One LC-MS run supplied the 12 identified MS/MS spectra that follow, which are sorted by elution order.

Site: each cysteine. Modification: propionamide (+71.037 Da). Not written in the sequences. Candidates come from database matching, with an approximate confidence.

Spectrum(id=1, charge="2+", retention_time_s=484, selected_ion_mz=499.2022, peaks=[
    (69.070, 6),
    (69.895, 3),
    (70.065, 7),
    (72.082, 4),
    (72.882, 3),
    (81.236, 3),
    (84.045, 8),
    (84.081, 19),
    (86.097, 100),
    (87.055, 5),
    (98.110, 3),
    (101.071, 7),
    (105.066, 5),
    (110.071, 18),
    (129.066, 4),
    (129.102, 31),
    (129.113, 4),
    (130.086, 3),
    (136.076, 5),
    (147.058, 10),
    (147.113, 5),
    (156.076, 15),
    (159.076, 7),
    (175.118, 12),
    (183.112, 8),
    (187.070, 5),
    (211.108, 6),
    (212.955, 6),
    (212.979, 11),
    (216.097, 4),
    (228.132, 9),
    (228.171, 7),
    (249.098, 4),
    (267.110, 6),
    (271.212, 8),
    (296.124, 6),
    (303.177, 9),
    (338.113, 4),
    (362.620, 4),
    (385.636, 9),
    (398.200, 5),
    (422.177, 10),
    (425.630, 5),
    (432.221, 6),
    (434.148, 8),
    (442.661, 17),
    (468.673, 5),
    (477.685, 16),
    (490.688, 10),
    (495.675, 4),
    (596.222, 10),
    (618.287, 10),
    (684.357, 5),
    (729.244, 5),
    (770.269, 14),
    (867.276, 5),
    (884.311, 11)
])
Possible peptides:
#1 INCCHEH [0.98]
Residues the ladder does not order: H5-E6
Assigned peaks: y1 = 156.076 | y3 = 422.177 | y4 = 596.222 | y5 = 770.269 | y5++ = 385.636 | y6 = 884.311 | y6++ = 442.661 | b2 = 228.132 | y2-H2O = 267.110 | y6-NH3 = 867.276 | y6-NH3++ = 434.148 | b2-NH3 = 211.108 | p-NH3++ = 490.688 | imm E-H2O = 84.045 | imm L/I = 86.097 | imm N = 87.055 | imm H = 110.071

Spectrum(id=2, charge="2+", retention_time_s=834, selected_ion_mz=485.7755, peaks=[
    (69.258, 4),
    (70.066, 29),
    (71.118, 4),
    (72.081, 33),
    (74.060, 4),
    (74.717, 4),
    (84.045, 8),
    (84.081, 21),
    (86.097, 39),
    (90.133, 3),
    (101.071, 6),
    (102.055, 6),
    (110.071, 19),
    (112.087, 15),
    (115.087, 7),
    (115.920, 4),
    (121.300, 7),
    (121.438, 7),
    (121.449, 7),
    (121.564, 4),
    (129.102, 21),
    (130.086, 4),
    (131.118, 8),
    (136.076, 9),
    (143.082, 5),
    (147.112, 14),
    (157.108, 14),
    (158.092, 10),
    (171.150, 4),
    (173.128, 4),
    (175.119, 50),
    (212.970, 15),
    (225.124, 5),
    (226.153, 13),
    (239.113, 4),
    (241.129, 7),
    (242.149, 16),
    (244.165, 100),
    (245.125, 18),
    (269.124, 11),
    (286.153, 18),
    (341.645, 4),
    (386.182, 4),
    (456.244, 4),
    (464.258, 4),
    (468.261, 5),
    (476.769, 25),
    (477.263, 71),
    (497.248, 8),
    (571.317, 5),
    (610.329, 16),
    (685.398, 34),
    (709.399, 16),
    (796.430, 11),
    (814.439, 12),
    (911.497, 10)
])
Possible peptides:
#1 REPNLVSR [0.99]
Residues the ladder does not order: P3-N4
Assigned peaks: y1 = 175.119 | y6 = 685.398 | y7 = 814.439 | b2 = 286.153 | b4 = 497.248 | b5 = 610.329 | b6 = 709.399 | b7 = 796.430 | y1-H2O = 157.108 | y1-NH3 = 158.092 | y2-NH3 = 245.125 | y5-NH3 = 571.317 | b2-NH3 = 269.124 | p-H2O++ = 476.769 | p-NH3++ = 477.263 | imm P = 70.066 | imm V = 72.081 | imm E-H2O = 84.045 | imm L/I = 86.097 | imm E = 102.055 | imm R-NH3 = 112.087

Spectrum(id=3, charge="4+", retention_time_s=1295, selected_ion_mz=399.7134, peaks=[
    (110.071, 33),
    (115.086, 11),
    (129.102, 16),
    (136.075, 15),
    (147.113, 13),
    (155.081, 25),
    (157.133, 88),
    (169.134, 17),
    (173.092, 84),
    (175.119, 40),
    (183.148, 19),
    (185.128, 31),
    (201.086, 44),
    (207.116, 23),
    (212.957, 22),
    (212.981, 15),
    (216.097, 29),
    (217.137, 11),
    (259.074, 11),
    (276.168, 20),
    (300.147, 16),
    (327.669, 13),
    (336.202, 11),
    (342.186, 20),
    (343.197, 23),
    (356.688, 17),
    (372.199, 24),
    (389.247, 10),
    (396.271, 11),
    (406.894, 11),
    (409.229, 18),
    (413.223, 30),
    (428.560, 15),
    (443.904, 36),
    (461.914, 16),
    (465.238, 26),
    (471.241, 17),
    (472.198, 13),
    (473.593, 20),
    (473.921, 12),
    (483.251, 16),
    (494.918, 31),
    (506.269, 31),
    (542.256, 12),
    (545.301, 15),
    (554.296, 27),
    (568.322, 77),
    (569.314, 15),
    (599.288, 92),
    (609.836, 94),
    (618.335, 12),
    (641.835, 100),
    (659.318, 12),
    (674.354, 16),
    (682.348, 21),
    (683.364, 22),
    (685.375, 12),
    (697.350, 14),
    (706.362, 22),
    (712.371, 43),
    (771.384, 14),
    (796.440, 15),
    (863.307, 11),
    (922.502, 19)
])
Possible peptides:
#1 IAEM(+15.99)GRPILGEHTR [0.99]
Residues the ladder does not order: G5-R6, G10-E11
Assigned peaks: y1 = 175.119 | y2 = 276.168 | y3 = 413.223 | y3++ = 207.116 | y5 = 599.288 | y5++ = 300.147 | y6 = 712.371 | y6++ = 356.688 | y8 = 922.502 | y10++ = 568.322 | y11++ = 641.835 | y12++ = 706.362 | y12+++ = 471.241 | y13+++ = 494.918 | b2 = 185.128 | b7 = 771.384 | y11-CH4SO++ = 609.836 | y12-CH4SO++ = 674.354 | y12-H2O++ = 697.350 | a2 = 157.133 | int(AE-CO) = 173.092 | int(AE) = 201.086 | imm H = 110.071

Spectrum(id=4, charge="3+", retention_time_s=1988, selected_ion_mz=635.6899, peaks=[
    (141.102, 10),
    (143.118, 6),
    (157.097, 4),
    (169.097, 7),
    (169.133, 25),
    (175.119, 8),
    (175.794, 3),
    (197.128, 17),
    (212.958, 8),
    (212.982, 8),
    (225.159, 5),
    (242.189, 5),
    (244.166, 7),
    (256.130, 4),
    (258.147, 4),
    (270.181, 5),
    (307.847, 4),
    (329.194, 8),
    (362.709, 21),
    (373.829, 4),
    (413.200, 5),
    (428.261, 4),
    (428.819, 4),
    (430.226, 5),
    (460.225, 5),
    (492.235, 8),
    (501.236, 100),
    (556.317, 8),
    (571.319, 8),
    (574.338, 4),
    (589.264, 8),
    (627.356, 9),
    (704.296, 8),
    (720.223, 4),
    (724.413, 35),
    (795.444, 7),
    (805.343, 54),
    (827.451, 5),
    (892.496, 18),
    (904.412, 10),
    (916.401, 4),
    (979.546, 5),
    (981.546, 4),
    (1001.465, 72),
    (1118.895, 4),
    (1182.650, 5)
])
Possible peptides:
#1 LKETGVQAVSPAPAQVPGR [0.99]
Residues the ladder does not order: L1-K2, E3-A8, P17-G18
Assigned peaks: y1 = 175.119 | y3 = 329.194 | y4 = 428.261 | y5 = 556.317 | y6 = 627.356 | y7 = 724.413 | y7++ = 362.709 | y8 = 795.444 | y9 = 892.496 | y10 = 979.546 | b2 = 242.189 | b8 = 827.451 | b2-NH3 = 225.159 | int(SPA) = 256.130 | int(TGV) = 258.147

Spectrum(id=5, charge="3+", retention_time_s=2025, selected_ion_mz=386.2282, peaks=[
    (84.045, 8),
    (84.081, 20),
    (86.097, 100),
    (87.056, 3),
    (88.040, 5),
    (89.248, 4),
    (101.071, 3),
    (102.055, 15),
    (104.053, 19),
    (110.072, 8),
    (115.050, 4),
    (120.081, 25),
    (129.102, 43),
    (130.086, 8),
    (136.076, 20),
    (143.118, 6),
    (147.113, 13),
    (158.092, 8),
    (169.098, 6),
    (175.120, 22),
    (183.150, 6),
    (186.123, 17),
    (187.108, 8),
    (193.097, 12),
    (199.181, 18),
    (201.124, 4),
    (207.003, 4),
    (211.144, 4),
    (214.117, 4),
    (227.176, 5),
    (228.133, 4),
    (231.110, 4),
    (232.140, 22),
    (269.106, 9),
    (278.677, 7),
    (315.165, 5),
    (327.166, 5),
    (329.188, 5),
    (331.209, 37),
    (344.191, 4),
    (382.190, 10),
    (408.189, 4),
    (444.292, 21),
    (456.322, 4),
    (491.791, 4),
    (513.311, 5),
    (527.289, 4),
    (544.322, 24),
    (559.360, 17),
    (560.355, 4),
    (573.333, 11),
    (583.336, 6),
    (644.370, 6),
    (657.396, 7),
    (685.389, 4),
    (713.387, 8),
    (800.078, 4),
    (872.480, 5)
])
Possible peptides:
#1 VGKEVAELVGR [0.99]
Residues the ladder does not order: V1-K3, E4-V5
Assigned peaks: y1 = 175.120 | y2 = 232.140 | y3 = 331.209 | y4 = 444.292 | y5 = 573.333 | y6 = 644.370 | y8 = 872.480 | b5 = 513.311 | b7 = 713.387 | b10++ = 491.791 | y1-NH3 = 158.092 | a2 = 129.102 | a7 = 685.389 | int(GK) = 186.123 | int(GKE) = 315.165 | imm E-H2O = 84.045 | imm K-NH3 = 84.081 | imm L/I = 86.097 | imm E = 102.055

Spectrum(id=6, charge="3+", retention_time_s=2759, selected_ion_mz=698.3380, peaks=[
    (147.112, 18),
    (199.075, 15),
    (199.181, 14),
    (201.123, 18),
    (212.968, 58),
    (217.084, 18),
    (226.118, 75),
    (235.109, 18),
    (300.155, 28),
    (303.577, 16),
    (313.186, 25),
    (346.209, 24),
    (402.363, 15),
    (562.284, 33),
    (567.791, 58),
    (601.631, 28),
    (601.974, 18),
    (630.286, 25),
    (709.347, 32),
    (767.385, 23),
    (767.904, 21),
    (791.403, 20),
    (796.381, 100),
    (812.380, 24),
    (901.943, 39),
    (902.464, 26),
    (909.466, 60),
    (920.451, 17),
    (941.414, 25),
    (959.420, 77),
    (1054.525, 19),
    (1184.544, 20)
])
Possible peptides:
#1 KGDAEELSEPQLSFSEAQK [0.90]
Residues the ladder does not order: K1-E9, P10-Q11, S15-E16, A17-Q18
Assigned peaks: y1 = 147.112 | y3 = 346.209 | y5 = 562.284 | y6 = 709.347 | y7 = 796.381 | y8 = 909.466 | y10++ = 567.791 | b9 = 959.420 | b11 = 1184.544 | b8-H2O = 812.380 | b9-H2O = 941.414 | int(LS) = 201.123 | int(SE) = 217.084 | int(PQ) = 226.118 | int(SF) = 235.109

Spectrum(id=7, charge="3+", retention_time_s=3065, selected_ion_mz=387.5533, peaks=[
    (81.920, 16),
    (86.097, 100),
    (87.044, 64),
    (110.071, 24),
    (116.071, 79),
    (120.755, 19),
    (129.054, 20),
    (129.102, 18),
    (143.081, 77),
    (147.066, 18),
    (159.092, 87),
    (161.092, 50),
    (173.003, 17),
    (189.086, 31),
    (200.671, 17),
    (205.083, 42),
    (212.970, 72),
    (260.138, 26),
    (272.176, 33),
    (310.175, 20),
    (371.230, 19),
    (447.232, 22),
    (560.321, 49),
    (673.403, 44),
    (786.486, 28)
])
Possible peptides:
#1 STWLILHYK [0.99]
Residues the ladder does not order: S1-T2, Y8-K9
Assigned peaks: y2 = 310.175 | y3 = 447.232 | y4 = 560.321 | y5 = 673.403 | y6 = 786.486 | b2 = 189.086 | y1-H2O = 129.102 | a2 = 161.092 | imm L/I = 86.097 | imm H = 110.071 | imm W = 159.092

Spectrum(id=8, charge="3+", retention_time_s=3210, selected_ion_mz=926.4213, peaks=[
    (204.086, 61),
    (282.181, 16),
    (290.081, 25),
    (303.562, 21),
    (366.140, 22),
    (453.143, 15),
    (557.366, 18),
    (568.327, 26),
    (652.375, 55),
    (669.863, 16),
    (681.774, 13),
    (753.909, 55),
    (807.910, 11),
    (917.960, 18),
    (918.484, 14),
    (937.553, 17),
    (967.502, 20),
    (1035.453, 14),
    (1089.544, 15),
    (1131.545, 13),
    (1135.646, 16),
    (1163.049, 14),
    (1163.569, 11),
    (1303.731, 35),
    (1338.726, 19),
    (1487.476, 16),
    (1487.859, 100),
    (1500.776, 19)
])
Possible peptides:
#1 CDYM(+15.99)DEVTYGELEKEEAQPIVTK [0.90]
Residues the ladder does not order: C1-D2, D5-E6, T8-Q18, P19-K23
Assigned peaks: y5 = 557.366 | y16++ = 917.960 | y17++ = 967.502 | y19++ = 1089.544 | y20++ = 1163.049 | b2 = 290.081 | b3 = 453.143

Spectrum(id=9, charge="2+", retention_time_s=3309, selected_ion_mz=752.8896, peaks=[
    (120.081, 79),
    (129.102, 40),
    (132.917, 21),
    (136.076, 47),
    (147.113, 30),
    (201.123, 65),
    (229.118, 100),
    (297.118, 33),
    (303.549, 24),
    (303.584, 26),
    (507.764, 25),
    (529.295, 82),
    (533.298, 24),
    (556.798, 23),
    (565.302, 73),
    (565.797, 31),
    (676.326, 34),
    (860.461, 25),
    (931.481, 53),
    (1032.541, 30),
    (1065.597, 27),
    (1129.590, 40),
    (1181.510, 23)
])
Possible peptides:
#1 EVFPTAALM(+15.99)PGVEK [0.99]
Residues the ladder does not order: E1-V2, A7-L8, P10-E13
Assigned peaks: y1 = 147.113 | y5 = 529.295 | y6 = 676.326 | y8 = 860.461 | y9 = 931.481 | y10 = 1032.541 | y11 = 1129.590 | y11++ = 565.302 | b2 = 229.118 | y1-H2O = 129.102 | y10-H2O++ = 507.764 | y11-CH4SO = 1065.597 | y11-CH4SO++ = 533.298 | a2 = 201.123 | imm F = 120.081

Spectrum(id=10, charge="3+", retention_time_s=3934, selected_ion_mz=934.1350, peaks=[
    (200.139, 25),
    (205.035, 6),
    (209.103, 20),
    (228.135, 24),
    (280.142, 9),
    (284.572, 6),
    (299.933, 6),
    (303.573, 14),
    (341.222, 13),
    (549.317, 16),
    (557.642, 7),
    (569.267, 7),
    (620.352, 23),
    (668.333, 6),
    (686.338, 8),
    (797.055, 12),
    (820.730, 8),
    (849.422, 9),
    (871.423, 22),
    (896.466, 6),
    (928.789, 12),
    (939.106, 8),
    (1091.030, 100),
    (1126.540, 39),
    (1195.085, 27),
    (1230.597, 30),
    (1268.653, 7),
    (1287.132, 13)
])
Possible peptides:
#1 NIIAHAPNLDNIELYWNSYNNRR [0.90]
Residues the ladder does not order: N1-I2, P7-D10, N11-R23
Assigned peaks: y13++ = 871.423 | y17++ = 1091.030 | y18++ = 1126.540 | y19++ = 1195.085 | y20++ = 1230.597 | y20+++ = 820.730 | y21++ = 1287.132 | b2 = 228.135 | b3 = 341.222 | b5 = 549.317 | b6 = 620.352 | a2 = 200.139 | int(AH) = 209.103 | int(AHA) = 280.142

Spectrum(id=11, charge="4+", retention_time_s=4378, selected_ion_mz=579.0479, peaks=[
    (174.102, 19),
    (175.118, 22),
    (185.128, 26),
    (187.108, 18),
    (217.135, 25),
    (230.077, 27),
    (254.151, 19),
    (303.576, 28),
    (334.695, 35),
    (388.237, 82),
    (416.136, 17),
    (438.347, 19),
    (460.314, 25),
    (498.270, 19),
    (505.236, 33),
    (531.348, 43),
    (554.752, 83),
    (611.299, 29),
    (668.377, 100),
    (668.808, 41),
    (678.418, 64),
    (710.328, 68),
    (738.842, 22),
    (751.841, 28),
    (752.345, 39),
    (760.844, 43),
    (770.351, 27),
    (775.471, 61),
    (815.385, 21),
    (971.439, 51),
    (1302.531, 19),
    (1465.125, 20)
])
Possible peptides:
#1 CERPEWVHIDTTPFASLLK [0.90]
Residues the ladder does not order: C1-V7, S16-K19
Assigned peaks: y4 = 460.314 | y5 = 531.348 | y6 = 678.418 | y7 = 775.471 | y7++ = 388.237 | b7 = 971.439 | b8++ = 554.752 | b9++ = 611.299 | b10++ = 668.808 | b11-H2O++ = 710.328 | b12-H2O++ = 760.844

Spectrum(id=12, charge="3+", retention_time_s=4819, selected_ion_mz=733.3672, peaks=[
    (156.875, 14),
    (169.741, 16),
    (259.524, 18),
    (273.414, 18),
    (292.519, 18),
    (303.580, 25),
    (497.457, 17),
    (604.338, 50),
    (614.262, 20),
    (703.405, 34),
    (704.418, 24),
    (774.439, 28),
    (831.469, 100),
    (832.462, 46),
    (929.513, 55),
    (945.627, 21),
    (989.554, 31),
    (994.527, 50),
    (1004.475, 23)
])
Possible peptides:
#1 VSDIQWFQEAYGAVTQTVR [0.90]
Residues the ladder does not order: V1-Q8, E9-A10, T15-R19
Assigned peaks: y5 = 604.338 | y6 = 703.405 | y7 = 774.439 | y8 = 831.469 | y9 = 994.527 | b8 = 1004.475

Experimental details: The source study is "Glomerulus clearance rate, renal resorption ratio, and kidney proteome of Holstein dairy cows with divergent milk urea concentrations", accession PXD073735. The sample under study is from Bos taurus. Sample details: strain: German Holstein; material: kidney cortex and medulla; medium: total mixed ration, 15% crude protein. The sample was digested using trypsin. Data were collected on Q Exactive HF.